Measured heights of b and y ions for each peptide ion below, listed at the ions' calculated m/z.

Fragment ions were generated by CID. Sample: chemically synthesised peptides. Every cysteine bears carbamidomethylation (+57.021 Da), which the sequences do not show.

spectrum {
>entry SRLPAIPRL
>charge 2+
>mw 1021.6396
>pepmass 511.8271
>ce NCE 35
#mass,I (%),Ion
244.140,29.7,b2
263.161,0.1,b5++
288.203,0.8,y2
319.703,0.4,b6++
333.719,17.9,y6++
357.224,12.4,b3
368.229,39.5,b7++
385.256,15.3,y3
390.261,5.6,y7++
446.280,63.3,b8++
468.311,3.9,y8++
498.340,8.1,y4
525.314,6.3,b5
569.377,6.6,y5
638.398,82.9,b6
666.430,100.0,y6
735.451,2.0,b7
779.514,57.6,y7
891.552,0.5,b8
}

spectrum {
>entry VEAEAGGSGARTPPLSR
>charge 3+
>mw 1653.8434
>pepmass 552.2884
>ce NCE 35
#mass,I (%),Ion
175.119,0.3,y1
188.121,0.1,y3++
229.118,10.5,b2
236.648,0.1,y4++
262.151,0.2,y2
285.174,0.4,y5++
300.155,2.9,b3
375.235,0.2,y3
413.748,0.5,y7++
429.198,2.8,b4
449.267,0.8,y8++
472.288,1.2,y4
477.778,1.2,y9++
493.239,1.0,b11++
500.235,3.4,b5
521.294,1.4,y10++
543.762,5.2,b12++
557.257,0.1,b6
569.341,1.6,y5
578.315,13.4,y12++
592.289,0.3,b13++
613.834,12.0,y13++
614.278,10.7,b7
670.388,1.2,y6
678.355,14.3,y14++
697.357,0.4,b15++
701.310,0.6,b8
713.873,100.0,y15++
758.332,0.2,b9
778.395,8.1,y16++
826.489,0.2,y7
829.369,0.3,b10
897.526,0.1,y8
985.470,0.1,b11
1041.580,0.1,y10
1086.517,0.1,b12
1183.570,0.1,b13
}

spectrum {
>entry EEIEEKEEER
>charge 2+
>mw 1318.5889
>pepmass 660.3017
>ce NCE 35
#mass,I (%),Ion
259.092,12.5,b2
304.162,45.5,y2
345.674,1.0,y5++
372.177,8.8,b3
410.196,7.6,y6++
433.204,14.2,y3
474.717,5.6,y7++
501.219,4.3,b4
531.259,100.0,y8++
562.247,30.7,y4
573.246,0.5,b9++
595.780,23.9,y9++
630.262,6.7,b5
690.342,35.1,y5
758.357,4.8,b6
819.384,48.9,y6
887.399,8.2,b7
948.427,41.0,y7
1016.442,29.7,b8
1061.511,12.4,y8
1145.484,7.8,b9
1190.554,0.1,y9
}

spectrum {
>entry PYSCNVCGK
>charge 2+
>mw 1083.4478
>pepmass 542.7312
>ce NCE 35
#mass,I (%),Ion
204.134,4.3,y2
261.123,19.0,b2
289.142,0.1,y5++
348.155,5.8,b3
364.165,13.0,y3
369.157,0.4,y6++
412.673,1.1,y7++
463.233,4.5,y4
494.205,4.9,y8++
508.186,1.9,b4
577.276,6.1,y5
622.229,1.6,b5
721.297,5.4,b6
737.307,12.8,y6
824.339,100.0,y7
881.328,3.3,b7
938.349,1.5,b8
987.402,18.8,y8
}

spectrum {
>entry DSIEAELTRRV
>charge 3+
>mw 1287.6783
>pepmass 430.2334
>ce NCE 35
#mass,I (%),Ion
203.066,5.7,b2
266.172,0.8,y4++
274.187,0.5,y2
316.150,2.4,b3
322.714,2.1,y5++
387.235,3.8,y6++
422.754,13.3,y7++
430.288,0.1,y3
445.193,1.1,b4
487.275,100.0,y8++
508.256,0.5,b9++
516.230,0.8,b5
531.336,3.1,y4
543.817,39.0,y9++
586.307,2.1,b10++
587.333,3.1,y10++
644.420,35.6,y5
645.273,11.6,b6
758.357,0.1,b7
773.463,0.1,y6
844.500,0.1,y7
859.404,0.1,b8
}

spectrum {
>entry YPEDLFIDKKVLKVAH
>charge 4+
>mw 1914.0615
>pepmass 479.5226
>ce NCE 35
#mass,I (%),Ion
152.097,0.1,y4+++
156.077,1.2,y1
227.114,1.2,y2
261.123,1.5,b2
284.184,0.2,y5++
308.211,1.9,y8+++
326.182,0.8,y3
333.719,0.7,y6++
346.554,0.7,y9+++
384.248,2.9,y10+++
390.166,0.4,b3
397.766,1.1,y7++
433.271,2.2,y11+++
454.277,0.9,y4
461.813,7.2,y8++
470.966,7.3,y12+++
487.938,0.2,b12+++
505.193,2.2,b4
509.308,3.2,y13+++
519.327,3.7,y9++
530.636,0.3,b13+++
561.279,0.1,b9++
563.659,0.3,b14+++
567.361,1.5,y5
575.869,4.8,y10++
584.673,100.0,y15+++
587.338,1.9,b15+++
618.277,1.7,b5
625.327,0.4,b10++
649.403,3.4,y11++
666.430,1.2,y6
705.945,1.2,y12++
731.403,0.2,b12++
763.459,2.0,y13++
765.345,2.1,b6
794.525,0.6,y7
795.451,0.2,b13++
827.980,0.7,y14++
876.506,0.1,y15++
878.429,0.1,b7
880.503,0.1,b15++
922.620,0.1,y8
993.456,0.3,b8
1037.647,0.1,y9
1121.551,0.1,b9
1150.731,0.1,y10
1410.883,0.1,y12
}

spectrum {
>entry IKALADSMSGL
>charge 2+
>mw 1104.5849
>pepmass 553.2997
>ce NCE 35
#mass,I (%),Ion
189.123,19.3,y2
242.186,15.1,b2
249.176,0.2,b5++
276.155,41.5,y3
313.223,11.5,b3
350.205,0.7,b7++
407.196,14.8,y4
426.307,55.1,b4
459.242,7.2,b9++
487.752,23.0,b10++
494.228,60.2,y5
496.758,8.9,y10++
497.345,84.9,b5
609.255,57.7,y6
612.372,82.9,b6
680.292,100.0,y7
699.404,20.9,b7
793.376,15.7,y8
830.444,82.2,b8
864.413,58.3,y9
917.476,77.6,b9
974.498,37.0,b10
992.508,12.1,y10
}